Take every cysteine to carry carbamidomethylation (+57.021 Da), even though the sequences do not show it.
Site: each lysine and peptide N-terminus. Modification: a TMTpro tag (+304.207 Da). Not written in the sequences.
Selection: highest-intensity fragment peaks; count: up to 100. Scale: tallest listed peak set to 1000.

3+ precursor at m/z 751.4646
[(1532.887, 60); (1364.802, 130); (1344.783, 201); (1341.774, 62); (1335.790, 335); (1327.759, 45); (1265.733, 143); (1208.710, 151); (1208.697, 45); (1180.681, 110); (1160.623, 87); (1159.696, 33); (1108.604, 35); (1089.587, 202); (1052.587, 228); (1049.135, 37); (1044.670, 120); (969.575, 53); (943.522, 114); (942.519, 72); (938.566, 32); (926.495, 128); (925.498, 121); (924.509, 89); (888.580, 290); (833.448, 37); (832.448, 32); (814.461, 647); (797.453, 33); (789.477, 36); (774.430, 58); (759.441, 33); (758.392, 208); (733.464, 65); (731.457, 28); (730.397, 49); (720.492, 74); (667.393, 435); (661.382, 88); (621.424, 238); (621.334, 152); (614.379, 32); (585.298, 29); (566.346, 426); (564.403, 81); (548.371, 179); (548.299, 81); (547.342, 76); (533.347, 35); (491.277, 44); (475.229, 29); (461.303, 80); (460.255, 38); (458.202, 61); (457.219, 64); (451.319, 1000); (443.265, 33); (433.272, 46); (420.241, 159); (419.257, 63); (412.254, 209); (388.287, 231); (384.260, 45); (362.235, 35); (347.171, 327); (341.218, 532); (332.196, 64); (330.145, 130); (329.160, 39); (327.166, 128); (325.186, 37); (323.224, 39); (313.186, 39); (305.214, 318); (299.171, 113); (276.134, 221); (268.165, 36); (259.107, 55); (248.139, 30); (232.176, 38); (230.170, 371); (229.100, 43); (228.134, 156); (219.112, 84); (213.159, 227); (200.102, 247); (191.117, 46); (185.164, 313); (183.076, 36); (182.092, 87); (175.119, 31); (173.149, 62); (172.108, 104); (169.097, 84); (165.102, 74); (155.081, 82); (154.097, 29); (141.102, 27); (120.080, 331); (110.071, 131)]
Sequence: DAGLKN(deam)GVPAVGLK - near certain, 99%
Molecular formula: C83[13C]21H177N19[15N]6O28
Mass error: -0.1 ppm
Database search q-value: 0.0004
Source protein: Coatomer subunit alpha (Copa, Q8CIE6)
Position in protein: 989-1002
Neutral mass: 2251.372 Da
Order taken from the database: P9-A10
Identified fragments: y1 = 451.319; y2 = 564.403; y3 = 621.424; y4 = 720.492; y6 = 888.580; y8 = 1044.670; y9 = 1159.696; b1 = 420.241; b2 = 491.277; b3 = 548.299; b4 = 661.382; b5²⁺ = 547.342; b6 = 1208.710; b7 = 1265.733; b8 = 1364.802; b10 = 1532.887; AVG internal = 228.134; VPA internal = 268.165; GVPA internal = 325.186; AVGL internal = 341.218; cleaved tag = 305.214

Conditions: Biological source: Mus musculus. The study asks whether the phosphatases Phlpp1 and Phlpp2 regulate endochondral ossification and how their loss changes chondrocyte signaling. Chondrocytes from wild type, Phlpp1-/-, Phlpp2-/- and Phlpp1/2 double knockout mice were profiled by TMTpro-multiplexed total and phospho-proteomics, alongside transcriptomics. Sample details: material: chondrocytes; extract: total protein (unenriched); fraction: 10. The protein sample was treated with trypsin for digestion. Spectrometer: Orbitrap Fusion Lumos.